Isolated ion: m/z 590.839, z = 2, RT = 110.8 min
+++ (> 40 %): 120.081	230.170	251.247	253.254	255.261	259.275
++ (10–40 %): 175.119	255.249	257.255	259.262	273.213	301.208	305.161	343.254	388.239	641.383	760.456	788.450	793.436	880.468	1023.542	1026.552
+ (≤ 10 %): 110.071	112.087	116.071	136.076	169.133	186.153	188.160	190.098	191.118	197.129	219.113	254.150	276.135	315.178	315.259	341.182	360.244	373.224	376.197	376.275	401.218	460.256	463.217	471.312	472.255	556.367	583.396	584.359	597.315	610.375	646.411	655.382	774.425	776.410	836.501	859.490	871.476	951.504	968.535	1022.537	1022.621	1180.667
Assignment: [TMT6plex]-ASPVGFAFR [secure, 99%]
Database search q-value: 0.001 | From protein: Heparan sulfate proteoglycan 2 (Perlecan) (MGAL_10B082162, A0A8B6H9R0) | Protein positions: 179-187 | Taxon: Mytilus galloprovincialis | Residues the ladder does not order: P3-V4
Fragment annotation: intact tag (230.170), immonium F (120.081), b5 (641.383), y1 (175.119), b2 (388.239), a6 (760.456), y7 (793.436), b6 (788.450), b1 (301.208), a1 (273.213), y2-NH3 (305.161), y8 (880.468), b4 (584.359), internal-GFA (276.135), internal-PVG (254.150), y5 (597.315), a2 (360.244), a4 (556.367), precursor (1180.667), internal-PVGFA (472.255), internal-PVGF (401.218), internal-SPVG (341.182), b7 (859.490), y7-NH3 (776.410), y3-NH3 (376.197), immonium R-NH3 (112.087)

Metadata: Origin (species): Mytilus galloprovincialis. Sample details: run type: fraction series; material: hemocytes; tmt mix: 5 control and 5 Vibrio splendidus infected pools; fraction: high pH fraction 8. The peptides come from proteins digested with trypsin. Instrument = LTQ Orbitrap Elite.